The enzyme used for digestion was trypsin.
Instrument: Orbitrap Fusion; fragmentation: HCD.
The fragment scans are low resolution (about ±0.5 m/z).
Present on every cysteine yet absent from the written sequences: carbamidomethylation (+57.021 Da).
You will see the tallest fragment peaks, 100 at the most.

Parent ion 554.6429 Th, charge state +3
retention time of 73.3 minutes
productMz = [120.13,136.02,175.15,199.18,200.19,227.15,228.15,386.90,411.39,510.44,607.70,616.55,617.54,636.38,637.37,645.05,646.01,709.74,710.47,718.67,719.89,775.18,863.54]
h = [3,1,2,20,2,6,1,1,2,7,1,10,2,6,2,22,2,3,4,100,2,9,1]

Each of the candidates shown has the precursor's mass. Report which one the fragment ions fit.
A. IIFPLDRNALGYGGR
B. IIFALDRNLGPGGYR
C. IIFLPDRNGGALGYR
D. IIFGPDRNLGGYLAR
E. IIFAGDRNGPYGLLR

D, which is IIFGPDRNLGGYLAR. The counts of b and y ions that match are 5 for A, 5 for B, 6 for C, 9 for D and 7 for E.

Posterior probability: 0.99
Marked peaks: 718.67: y13 2+, 645.05: y12 2+, 199.18: a2, 616.55: y11 2+, 775.18: y14 2+, 227.15: b2, 636.38: y6, 120.13: immonium F, 175.15: y1, 637.37: y6 M+1, 863.54: y8